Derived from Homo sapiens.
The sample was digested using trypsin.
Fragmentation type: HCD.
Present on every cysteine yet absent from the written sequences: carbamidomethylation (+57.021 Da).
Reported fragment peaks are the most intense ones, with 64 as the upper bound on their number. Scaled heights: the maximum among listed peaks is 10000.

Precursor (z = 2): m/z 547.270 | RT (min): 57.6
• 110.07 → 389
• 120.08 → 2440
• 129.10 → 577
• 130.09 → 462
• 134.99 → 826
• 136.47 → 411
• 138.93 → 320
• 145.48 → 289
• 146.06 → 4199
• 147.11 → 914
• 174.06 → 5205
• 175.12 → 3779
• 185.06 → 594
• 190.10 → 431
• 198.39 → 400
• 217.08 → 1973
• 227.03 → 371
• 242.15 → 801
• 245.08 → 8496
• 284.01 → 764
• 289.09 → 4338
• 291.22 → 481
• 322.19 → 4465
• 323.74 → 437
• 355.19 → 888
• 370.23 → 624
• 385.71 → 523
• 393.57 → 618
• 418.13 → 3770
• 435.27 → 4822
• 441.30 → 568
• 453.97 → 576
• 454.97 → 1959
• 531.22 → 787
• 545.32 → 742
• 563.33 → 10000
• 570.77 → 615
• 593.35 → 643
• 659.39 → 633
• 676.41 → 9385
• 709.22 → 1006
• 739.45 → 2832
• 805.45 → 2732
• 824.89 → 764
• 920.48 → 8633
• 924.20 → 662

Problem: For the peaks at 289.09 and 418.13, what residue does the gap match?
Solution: Observed 129.04, residue mass 129.04, matched to glutamate (E).

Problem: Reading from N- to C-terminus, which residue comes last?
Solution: R, that is, arginine.

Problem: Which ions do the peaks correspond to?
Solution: 175.12 (y1) | 322.19 (y2) | 435.27 (y3) | 563.33 (y4) | 676.41 (y5) | 805.45 (y6) | 920.48 (y7) | 174.06 (b1) | 289.09 (b2) | 418.13 (b3) | 531.22 (b4) | 545.32 (y4-H2O) | 659.39 (y5-NH3) | 146.06 (a1) | 217.08 (internal DE-CO) | 242.15 (internal LQ) | 245.08 (internal DE) | 120.08 (immonium F)

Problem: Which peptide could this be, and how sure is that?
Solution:
* (+42.01)-MDELQLFR | 0.90

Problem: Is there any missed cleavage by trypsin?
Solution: None were missed.

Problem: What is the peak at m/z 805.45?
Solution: The signal at m/z 805.45 is annotated y6: the last 6 residues (ELQLFR), charge 1+.

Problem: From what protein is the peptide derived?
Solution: Transitional endoplasmic reticulum ATPase (VCP, P55072), residues 46 to 53.